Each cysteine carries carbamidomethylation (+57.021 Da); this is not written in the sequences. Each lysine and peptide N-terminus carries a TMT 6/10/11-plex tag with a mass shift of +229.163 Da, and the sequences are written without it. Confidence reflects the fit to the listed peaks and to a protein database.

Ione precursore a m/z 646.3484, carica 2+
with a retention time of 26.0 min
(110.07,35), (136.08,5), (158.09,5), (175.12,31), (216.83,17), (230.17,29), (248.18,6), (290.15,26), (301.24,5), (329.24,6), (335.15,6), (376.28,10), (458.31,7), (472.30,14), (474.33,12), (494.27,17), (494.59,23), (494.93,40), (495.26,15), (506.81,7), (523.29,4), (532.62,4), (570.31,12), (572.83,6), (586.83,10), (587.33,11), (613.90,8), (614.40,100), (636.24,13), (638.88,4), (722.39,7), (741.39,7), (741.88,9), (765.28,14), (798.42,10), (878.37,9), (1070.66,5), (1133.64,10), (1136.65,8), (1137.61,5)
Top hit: GPADIN[Deamidated]GYVR (confidence 0.50)
Observed mass: 1290.682 Da
Peak assignments: 136.08 [immonium Y], 158.09 [y1-17], 175.12 [y1], 230.17 [tag ion], 494.27 [y4], 570.31 [b4], 722.39 [y6], 798.42 [b6]

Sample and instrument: Material from Rattus norvegicus was analysed. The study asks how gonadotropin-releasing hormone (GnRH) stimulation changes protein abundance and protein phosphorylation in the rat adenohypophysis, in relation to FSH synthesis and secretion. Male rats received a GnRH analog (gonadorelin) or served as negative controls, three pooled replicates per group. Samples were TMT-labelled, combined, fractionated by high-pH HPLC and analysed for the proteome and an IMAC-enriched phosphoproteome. Sample conditions: material: adenohypophysis; multiplexed conditions: negative control and GnRH (gonadorelin) treated. Proteolytic enzyme: trypsin. Peptides were fragmented with HCD and the spectra were recorded on Q Exactive HF.